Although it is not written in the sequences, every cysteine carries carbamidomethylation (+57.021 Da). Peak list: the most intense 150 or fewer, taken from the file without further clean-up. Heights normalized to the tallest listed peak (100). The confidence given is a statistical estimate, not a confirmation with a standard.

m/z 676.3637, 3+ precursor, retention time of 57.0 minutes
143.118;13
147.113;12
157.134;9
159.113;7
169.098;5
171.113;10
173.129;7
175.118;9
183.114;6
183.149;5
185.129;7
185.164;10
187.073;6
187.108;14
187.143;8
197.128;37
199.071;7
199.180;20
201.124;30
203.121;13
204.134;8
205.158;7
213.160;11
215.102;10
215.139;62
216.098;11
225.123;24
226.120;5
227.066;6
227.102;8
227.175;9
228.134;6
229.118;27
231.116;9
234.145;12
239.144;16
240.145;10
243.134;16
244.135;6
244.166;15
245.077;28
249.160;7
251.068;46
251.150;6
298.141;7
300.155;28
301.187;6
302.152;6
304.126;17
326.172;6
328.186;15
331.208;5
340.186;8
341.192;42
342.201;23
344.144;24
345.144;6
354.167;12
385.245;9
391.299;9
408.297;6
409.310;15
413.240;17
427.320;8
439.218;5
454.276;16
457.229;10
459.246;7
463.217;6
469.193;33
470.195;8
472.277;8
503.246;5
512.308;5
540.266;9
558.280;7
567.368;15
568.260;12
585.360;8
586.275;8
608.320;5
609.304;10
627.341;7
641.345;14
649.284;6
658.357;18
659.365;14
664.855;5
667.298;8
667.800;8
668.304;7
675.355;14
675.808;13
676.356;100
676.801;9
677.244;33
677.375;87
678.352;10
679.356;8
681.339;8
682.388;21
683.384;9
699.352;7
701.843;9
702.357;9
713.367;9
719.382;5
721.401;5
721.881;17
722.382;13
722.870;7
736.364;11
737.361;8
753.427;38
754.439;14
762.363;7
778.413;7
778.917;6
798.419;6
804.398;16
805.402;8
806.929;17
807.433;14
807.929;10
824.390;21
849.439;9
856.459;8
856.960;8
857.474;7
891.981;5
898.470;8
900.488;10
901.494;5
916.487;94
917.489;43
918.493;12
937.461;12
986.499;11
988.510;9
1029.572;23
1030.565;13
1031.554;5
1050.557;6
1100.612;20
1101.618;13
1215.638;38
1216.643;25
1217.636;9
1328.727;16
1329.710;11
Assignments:
  147.113 y1
  204.134 y2
  341.192 y3
  454.276 y4
  567.368 y5
  682.388 y6
  753.427 y7
  916.487 y8
  1029.572 y9
  1100.612 y10
  1215.638 y11
  608.320 y11(2+)
  1328.727 y12
  721.401 y13(2+)
  243.134 b2
  586.275 b5
  699.352 b6
  187.108 y2-NH3
  898.470 y8-H2O
  225.123 b2-H2O
  354.167 b3-H2O
  469.193 b4-H2O
  568.260 b5-H2O
  681.339 b6-H2O
  215.139 a2
  558.280 a5
  300.155 IDA internal
  328.186 DVI internal
  342.201 IID internal
  344.144 EDV internal
  413.240 IIDA internal
  457.229 LEDV internal
  463.217 DAIY internal
  244.135 b2 13C
  345.144 EDV internal 13C
  470.195 b4-H2O 13C
  917.489 y8 13C
  918.493 y8 13C2
  1101.618 y10 13C
  1216.643 y11 13C
  1217.636 y11 13C2
Candidate sequences:
  ELEDVIIDAIYADIIHGK, 0.99
Molecular formula: C92H147N21O30
Intensity explained: 38%
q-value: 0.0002

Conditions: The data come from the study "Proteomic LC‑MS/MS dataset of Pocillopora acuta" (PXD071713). Sample source (organism): Pocillopora acuta. The sample: material: whole larvae (pool of 10); time: planula larva. Digested with trypsin. Setup: Q Exactive HF, HCD.